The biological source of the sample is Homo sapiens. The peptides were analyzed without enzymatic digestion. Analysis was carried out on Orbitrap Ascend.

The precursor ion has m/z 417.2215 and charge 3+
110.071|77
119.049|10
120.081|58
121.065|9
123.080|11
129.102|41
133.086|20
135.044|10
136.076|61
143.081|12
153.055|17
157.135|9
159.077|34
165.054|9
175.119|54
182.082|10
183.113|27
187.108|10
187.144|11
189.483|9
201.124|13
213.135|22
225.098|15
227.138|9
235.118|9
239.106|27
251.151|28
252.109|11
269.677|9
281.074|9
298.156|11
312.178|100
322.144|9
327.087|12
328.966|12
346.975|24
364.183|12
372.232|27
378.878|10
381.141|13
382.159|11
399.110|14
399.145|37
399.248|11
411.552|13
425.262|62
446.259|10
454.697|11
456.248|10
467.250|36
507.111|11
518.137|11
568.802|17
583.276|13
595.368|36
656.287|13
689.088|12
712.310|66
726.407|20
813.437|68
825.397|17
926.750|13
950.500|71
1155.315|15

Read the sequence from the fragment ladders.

The 3+ precursor at m/z 417.2215 corresponds to a neutral mass of 1248.643 Da.

The y series goes from the C-terminus, and its starting value is water plus a proton (19.018):
y1 175.119: +156.101 = R
y2 312.178: +137.059 = H
y3 425.262: +113.084 = L/I
y5 595.368: +170.106 = possibly A + V, or G + L/I (order not shown)
y6 726.407: +131.039 = M
y7 813.437: +87.030 = S
y8 950.500: +137.063 = H
Difference between MH+ and the last y ion: 299.15 = possibly L/I + W (order not shown)

From the N-terminus, the b series, with one proton (1.007) as its origin:
b 712.310: +711.303 = a gap of unknown composition
b 825.397: +113.087 = L/I
Difference between MH+ less water and the last b ion: 406.24 = a gap of unknown composition

The complement of y 595.368 lies 57.02 from b 712.310: G

The steps fix [299.15 Da]HSMGLLHR, where a mass stands for residues that they leave open. Each L may be isoleucine.

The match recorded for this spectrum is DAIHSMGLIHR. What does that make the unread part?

The gap of 299.15 is DAI, calculated 299.148.
The whole peptide comes to 1248.640 Da, against 1248.643 measured.

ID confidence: confident, 99%
Fragment matches: y(1) at 175.119, y(2) at 312.178, y(3) at 425.262, y(3)^2 at 213.135, y(4)^2 at 269.677, y(5) at 595.368, y(6) at 726.407, y(7) at 813.437, y(8) at 950.500, y(10)^3 at 378.878, b(7) at 712.310, b(8) at 825.397, a(2) at 159.077, internal HS at 225.098, internal IH at 251.151, imm. H at 110.071